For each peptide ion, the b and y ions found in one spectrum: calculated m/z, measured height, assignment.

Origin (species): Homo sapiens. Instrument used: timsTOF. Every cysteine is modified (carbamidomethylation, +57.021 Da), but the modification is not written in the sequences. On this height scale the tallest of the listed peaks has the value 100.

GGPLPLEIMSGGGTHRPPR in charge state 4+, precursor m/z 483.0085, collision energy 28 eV
212.103	34	b3
325.187	38	b4
369.224	22	y3
422.240	28	b5
439.241	53	y8(2+)
467.752	87	y9(2+)
511.268	100	y10(2+)
535.324	15	b6
576.788	53	y11(2+)
633.330	59	y12(2+)
664.366	71	b7
697.852	42	y13(2+)
754.394	38	y14(2+)
763.432	14	y6
777.451	28	b8
802.920	18	y15(2+)
877.475	14	y8
908.491	21	b9
1152.569	13	y11

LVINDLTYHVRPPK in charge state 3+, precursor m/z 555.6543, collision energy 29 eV
244.166	24	y2
341.218	32	y3
448.759	22	y7(2+)
497.319	26	y4
499.283	16	y8(2+)
555.314	18	b5
555.825	21	y9(2+)
596.388	18	y5
613.338	30	y10(2+)
662.872	18	b11(2+)
670.359	28	y11(2+)
711.399	14	b12(2+)
726.902	100	y12(2+)
733.447	28	y6
776.436	37	y13(2+)
896.510	13	y7
997.558	7	y8
1339.712	10	y11

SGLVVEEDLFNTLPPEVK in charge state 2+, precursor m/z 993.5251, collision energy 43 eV
258.145	81	b3
357.213	82	b4
456.282	34	b5
472.277	57	y4
569.329	100	y5
585.324	17	b6
682.413	35	y6
714.367	19	b7
783.461	23	y7
829.394	61	b8
897.504	31	y8
942.478	83	b9
1044.572	19	y9
1089.546	32	b10
1203.589	27	b11
1272.683	16	y11
1304.637	24	b12
1401.726	41	y12
1417.721	28	b13
1629.837	30	y14

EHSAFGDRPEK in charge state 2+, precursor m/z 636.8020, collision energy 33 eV
267.109	52	b2
354.141	23	b3
373.208	67	y3
425.178	100	b4
529.309	21	y4
572.246	32	b5
644.336	45	y5
701.358	29	y6
744.295	20	b7
848.426	17	y7
900.396	97	b8
919.463	63	y8
1006.495	56	y9

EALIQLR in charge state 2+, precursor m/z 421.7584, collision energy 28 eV
201.087	22	b2
288.203	18	y2
314.171	22	b3
416.262	59	y3
529.346	100	y4
642.430	49	y5
713.467	24	y6

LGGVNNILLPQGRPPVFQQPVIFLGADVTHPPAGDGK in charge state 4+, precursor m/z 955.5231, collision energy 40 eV
447.220	38	y5
555.289	39	b6
641.325	77	y7
668.373	29	b7
781.457	99	b8
887.012	100	b17(2+)
894.541	47	b9
1015.071	69	b19(2+)
1093.527	40	y11
1169.673	53	b22(2+)
1221.586	47	y13
1243.208	64	b23(2+)
1322.206	25	y25(2+)
1334.670	45	y14

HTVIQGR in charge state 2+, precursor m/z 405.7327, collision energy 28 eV
338.182	37	b3
360.199	24	y3
473.283	74	y4
636.346	28	b6
673.399	100	y6

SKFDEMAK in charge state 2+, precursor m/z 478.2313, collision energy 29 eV
216.134	13	b2
218.150	22	y2
349.190	14	y3
363.203	8	b3
478.230	45	b4
478.233	70	y4
593.260	42	y5
607.272	21	b5
738.313	4	b6
740.328	100	y6
809.350	7	b7
868.423	10	y7

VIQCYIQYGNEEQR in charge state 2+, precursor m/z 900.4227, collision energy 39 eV
341.218	39	b3
501.249	49	b4
561.263	27	y4
664.312	38	b5
675.306	33	y5
732.327	25	y6
777.396	100	b6
895.390	20	y7
905.455	36	b7
1023.449	53	y8
1068.518	16	b8
1125.540	32	b9
1136.533	57	y9
1299.596	38	y10
1459.627	29	y11
1625.726	23	b13

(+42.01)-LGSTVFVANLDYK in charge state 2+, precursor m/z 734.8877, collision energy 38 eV
300.155	27	b3
401.203	46	b4
425.203	87	y3
500.271	31	b5
538.287	54	y4
647.340	45	b6
652.330	64	y5
723.367	56	y6
822.436	48	y7
931.488	38	b9
969.504	100	y8
1068.572	51	y9
1169.620	19	y10
1256.652	52	y11
1313.674	56	y12

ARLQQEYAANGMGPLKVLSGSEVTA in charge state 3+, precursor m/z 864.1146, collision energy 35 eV
480.749	22	b8(2+)
573.289	100	b10(2+)
667.320	42	b12(2+)
694.876	44	y14(2+)
723.387	33	y15(2+)
780.409	39	y16(2+)
815.927	9	y17(2+)
851.446	54	y18(2+)
862.452	57	y9
960.490	43	b8
1031.527	14	b9
1086.565	28	b21(2+)
1145.570	38	b10
1202.591	12	b11

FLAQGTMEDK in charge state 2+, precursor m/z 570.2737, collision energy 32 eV
332.197	23	b3
391.182	57	y3
522.223	19	y4
618.325	22	b6
680.292	38	y6
808.351	15	y7
879.388	100	y8
992.472	18	y9

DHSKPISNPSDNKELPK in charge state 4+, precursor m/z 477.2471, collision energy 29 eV
244.166	79	y2
253.093	76	b2
283.140	66	b5(2+)
340.125	100	b3
357.250	71	y3
364.719	41	y6(2+)
383.198	60	b7(2+)
422.232	84	y7(2+)
465.748	36	y8(2+)
468.220	34	b4
486.292	64	y4
514.275	54	y9(2+)
532.262	71	b10(2+)
565.273	36	b5
571.296	58	y10(2+)
589.775	19	b11(2+)
614.387	39	y5
614.812	35	y11(2+)
671.354	71	y12(2+)
678.357	32	b6
710.844	70	b13(2+)
728.430	86	y6
765.389	41	b7
775.366	61	b14(2+)
831.908	48	b15(2+)
843.457	48	y7
879.432	51	b8
880.434	24	b16(2+)
930.489	49	y8
1027.542	24	y9

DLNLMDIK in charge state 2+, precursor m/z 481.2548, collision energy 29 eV
229.118	12	b2
260.197	9	y2
343.161	17	b3
375.224	43	y3
456.245	15	b4
506.264	34	y4
587.286	27	b5
619.348	76	y5
702.313	15	b6
733.391	100	y6
846.475	9	y7